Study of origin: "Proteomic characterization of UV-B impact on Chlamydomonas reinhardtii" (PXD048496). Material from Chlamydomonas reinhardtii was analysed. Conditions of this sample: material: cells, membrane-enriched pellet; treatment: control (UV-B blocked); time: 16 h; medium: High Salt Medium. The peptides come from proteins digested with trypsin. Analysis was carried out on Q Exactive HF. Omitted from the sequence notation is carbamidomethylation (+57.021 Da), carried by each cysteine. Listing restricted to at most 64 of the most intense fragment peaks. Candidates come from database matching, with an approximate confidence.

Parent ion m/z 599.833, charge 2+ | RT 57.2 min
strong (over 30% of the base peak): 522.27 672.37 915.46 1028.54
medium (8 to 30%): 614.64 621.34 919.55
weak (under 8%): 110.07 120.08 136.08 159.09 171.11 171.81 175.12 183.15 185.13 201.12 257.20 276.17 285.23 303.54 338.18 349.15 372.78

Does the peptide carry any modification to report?
No, none.

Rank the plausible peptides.
AVLGWPLGETR
Conf.: almost certain

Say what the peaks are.
159.09,W immonium
171.11,b2
175.12,y1
276.17,y2
672.37,y6
915.46,y8
1028.54,y9

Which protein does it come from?
phosphoribosylaminoimidazole carboxylase (CHLRE_12g503300v5, A8IJJ8), residues 368 to 378.

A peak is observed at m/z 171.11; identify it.
The m/z 171.11 peak is b2, meaning the first 2 residues (AV), charge 1+.

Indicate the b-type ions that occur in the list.
b2.

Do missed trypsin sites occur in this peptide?
The peptide contains none.